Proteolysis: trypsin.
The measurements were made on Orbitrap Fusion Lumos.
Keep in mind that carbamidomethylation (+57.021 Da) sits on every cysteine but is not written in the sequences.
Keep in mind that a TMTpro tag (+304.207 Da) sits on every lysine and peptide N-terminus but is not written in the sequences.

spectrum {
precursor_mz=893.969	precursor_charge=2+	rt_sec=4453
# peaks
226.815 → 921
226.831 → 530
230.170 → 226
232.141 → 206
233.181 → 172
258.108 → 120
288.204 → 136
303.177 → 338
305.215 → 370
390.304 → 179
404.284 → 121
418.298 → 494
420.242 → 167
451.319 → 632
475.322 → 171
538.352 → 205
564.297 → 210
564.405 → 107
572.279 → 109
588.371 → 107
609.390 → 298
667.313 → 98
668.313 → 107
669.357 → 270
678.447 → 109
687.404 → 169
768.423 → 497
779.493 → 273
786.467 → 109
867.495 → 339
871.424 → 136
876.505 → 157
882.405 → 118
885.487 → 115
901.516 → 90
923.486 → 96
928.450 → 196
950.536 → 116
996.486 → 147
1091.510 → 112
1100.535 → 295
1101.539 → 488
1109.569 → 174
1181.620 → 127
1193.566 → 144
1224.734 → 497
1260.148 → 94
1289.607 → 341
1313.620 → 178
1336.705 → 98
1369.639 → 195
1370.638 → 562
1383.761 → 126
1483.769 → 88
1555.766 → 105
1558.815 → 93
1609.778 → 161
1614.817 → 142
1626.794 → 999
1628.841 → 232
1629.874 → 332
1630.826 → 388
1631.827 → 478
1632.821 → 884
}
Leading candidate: LGPDVYQTFTEGR, 90%
PTMs: only the fixed ones
Elemental formula: C74[13C]7H124N18[15N]2O25
Intensity explained: 13%
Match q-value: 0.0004
Peak identities: y2 = 232.14; y9 = 1100.54; y12 = 1369.64; b1 = 418.30; b2 = 475.32; b4 = 687.40; b5 = 786.47; a1 = 390.30; whole tag = 305.22